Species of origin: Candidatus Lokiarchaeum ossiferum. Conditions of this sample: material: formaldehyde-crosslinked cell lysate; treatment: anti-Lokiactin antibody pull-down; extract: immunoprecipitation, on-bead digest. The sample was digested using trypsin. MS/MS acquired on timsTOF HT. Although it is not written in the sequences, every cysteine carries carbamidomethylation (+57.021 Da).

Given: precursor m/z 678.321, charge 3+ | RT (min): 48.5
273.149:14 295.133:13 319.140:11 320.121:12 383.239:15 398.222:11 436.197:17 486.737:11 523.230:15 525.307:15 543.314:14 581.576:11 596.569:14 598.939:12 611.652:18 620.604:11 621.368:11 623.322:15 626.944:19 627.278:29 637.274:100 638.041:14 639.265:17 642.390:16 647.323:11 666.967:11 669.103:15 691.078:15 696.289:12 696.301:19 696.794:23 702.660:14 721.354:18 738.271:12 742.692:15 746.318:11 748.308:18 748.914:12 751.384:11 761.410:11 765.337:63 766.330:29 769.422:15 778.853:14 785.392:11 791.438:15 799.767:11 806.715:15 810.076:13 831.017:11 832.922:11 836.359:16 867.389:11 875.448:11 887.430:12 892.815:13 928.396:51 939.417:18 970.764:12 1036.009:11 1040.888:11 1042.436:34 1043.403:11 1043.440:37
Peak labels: [(436.197, "y3"), (523.230, "y4"), (637.274, "y5"), (319.140, "y5^2"), (765.337, "y6"), (928.396, "y7"), (1042.436, "y8"), (696.289, "y10^2"), (543.314, "b6"), (642.390, "b7"), (748.308, "y6-17"), (525.307, "b6-18"), (1043.440, "y8 13C")]
Suggested sequence: TAASIVVYWNYQNSTCR
Match probability: 0.99
Modifications: only the fixed ones
Chemical formula: C89H133N25O28S
Monoisotopic mass: 2031.9473 Da
Source protein: Protease 1 (P15636)
Organism: Achromobacter lyticus
Measured neutral mass: 2031.941 Da